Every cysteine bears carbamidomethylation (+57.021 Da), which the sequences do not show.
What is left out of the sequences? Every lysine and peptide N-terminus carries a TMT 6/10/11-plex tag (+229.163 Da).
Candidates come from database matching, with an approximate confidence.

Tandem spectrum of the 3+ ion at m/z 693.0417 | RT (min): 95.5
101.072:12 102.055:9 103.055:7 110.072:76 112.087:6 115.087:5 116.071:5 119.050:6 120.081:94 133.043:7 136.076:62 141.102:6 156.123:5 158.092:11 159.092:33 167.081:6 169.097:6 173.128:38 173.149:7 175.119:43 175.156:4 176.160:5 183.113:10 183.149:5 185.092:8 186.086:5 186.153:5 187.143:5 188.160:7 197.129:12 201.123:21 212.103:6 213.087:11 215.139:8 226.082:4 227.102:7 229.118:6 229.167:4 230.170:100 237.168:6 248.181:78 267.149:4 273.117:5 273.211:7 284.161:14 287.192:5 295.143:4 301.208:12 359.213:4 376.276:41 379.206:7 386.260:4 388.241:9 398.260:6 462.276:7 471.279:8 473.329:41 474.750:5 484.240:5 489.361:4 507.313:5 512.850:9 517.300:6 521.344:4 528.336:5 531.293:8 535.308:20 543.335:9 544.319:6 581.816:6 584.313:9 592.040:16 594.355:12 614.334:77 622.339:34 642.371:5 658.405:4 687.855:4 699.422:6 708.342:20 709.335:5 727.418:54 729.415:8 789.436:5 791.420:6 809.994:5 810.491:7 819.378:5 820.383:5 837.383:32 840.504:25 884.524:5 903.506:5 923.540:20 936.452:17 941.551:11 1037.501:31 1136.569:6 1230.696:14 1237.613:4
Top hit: PATDILTVTVENSQGFR
Estimated confidence: secure
PTMs: only the fixed ones
Mass error: -1.0 ppm
Intensity explained: 40%
Bond coverage: 11 of 16
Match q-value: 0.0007
Precursor neutral mass: 2076.103 Da
Peak labels: {"101.072": "imm Q", "102.055": "imm E", "112.087": "imm R-NH3", "120.081": "imm F", "158.092": "y1-NH3", "175.119": "y1", "230.170": "tag ion", "273.117": "internal SQG", "379.206": "y3", "398.260": "b2", "614.334": "b4", "699.422": "a5", "708.342": "y6", "727.418": "b5", "819.378": "y7-H2O", "837.383": "y7", "840.504": "b6", "923.540": "b7-H2O", "936.452": "y8", "941.551": "b7", "1037.501": "y9", "1136.569": "y10", "1237.613": "y11"}

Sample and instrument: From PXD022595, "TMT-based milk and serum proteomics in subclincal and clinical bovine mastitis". The sample under study is from Bos taurus. Sample details: material: serum. Digestion of the proteins employed trypsin. What were the spectra measured on? Q Exactive.